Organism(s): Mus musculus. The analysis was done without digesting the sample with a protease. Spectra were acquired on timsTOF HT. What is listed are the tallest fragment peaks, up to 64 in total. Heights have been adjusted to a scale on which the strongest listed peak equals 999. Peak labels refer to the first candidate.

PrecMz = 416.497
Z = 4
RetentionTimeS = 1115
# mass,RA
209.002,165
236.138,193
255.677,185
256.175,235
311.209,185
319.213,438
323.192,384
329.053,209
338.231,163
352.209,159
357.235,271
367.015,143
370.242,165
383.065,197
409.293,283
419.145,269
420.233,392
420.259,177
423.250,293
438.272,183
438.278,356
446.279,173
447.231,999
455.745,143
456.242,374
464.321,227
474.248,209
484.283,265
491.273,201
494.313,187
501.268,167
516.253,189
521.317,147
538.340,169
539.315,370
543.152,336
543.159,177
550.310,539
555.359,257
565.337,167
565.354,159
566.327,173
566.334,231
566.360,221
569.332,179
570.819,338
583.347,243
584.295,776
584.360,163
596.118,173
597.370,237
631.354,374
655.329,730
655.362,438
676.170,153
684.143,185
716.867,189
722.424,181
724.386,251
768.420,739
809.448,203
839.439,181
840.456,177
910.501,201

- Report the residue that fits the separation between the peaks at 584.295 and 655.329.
  The step is 71.034; alanine (A) has residue mass 71.037 and matches it.

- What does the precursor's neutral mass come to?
  Mass (neutral) 1661.959 Da, computed as (m/z − 1.00728) × 4.

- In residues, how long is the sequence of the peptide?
  The peptide is 16 residues long.

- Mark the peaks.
  y3 +KYH (447.231), y4 +H (584.295), y5 +A (655.329), y6 +L (768.420), y7 +A (839.439), y7^2 (420.233), y8 +A (910.501), y8^2 (455.745), y9^2 +A (491.273), b6 (583.347), b4-NH3 (438.272), b6-H2O (565.354), b6-NH3 (566.327), a6 (555.359)

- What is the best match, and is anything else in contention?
  QKVVAGVAAALAHKYH
Assignment confidence: high
Other contenders: none in contention

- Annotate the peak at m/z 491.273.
  It is y9^2 at m/z 491.273: the last 9 residues (AAALAHKYH), charge 2+.